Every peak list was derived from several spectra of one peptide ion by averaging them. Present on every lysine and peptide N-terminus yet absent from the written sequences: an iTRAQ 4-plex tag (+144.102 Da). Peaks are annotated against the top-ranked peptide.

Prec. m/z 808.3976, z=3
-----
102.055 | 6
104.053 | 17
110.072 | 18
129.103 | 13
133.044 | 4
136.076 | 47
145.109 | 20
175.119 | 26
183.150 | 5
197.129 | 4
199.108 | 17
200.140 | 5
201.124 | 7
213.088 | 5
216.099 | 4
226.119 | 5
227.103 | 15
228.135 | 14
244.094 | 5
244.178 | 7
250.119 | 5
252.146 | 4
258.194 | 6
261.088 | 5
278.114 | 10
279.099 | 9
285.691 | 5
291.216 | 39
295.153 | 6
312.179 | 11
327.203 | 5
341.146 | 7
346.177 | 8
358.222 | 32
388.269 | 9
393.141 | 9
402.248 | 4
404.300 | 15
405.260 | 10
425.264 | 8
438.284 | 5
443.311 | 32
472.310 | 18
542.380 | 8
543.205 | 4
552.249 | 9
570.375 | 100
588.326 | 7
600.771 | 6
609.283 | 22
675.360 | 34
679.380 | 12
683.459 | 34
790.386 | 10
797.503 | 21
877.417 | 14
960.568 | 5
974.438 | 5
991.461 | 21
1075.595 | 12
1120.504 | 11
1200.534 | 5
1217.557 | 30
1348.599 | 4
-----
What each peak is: 175.119 y1 +R, 312.179 y2 +H, 425.264 y3 +L, 588.326 y4 +Y, 675.360 y5 +S, 790.386 y6 +D, 877.417 y7 +S, 991.461 y8 +N, 1120.504 y9 +E, 1217.557 y10 +P, 609.283 y10(2+), 1348.599 y11 +M, 244.178 b1 +V, 358.222 b2 +N, 570.375 b4 +IV, 683.459 b5 +I, 797.503 b6 +N, 960.568 b7 +Y, 1075.595 b8 +D, 295.153 y2-NH3, 974.438 y8-NH3, 1200.534 y10-NH3, 600.771 y10-NH3(2+), 443.311 a3, 542.380 a4, 199.108 internal PE-CO, 200.140 internal NI-CO, 216.099 internal EN-CO, 227.103 internal PE, 228.135 internal NI, 244.094 internal EN, 250.119 internal NY-CO, 278.114 internal NY, 279.099 internal YD, 327.203 internal NIV, 341.146 internal PEN, 393.141 internal NYD, 543.205 internal PENSD, 102.055 immonium E, 104.053 immonium M, 110.072 immonium H, 136.076 immonium Y, 145.109 whole tag
Candidate: VNIVINYDMPENSDSYLHR, probability 99%
Chemical formula: C103[13C]3H163N28[15N]O34S
Share of listed intensity explained: 78%
Backbone bonds with an ion: 17 of 18
Residues whose order the peaks leave open: I3-V4

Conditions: The biological source of the sample is Plasmodium falciparum. Peptide fragmentation: HCD.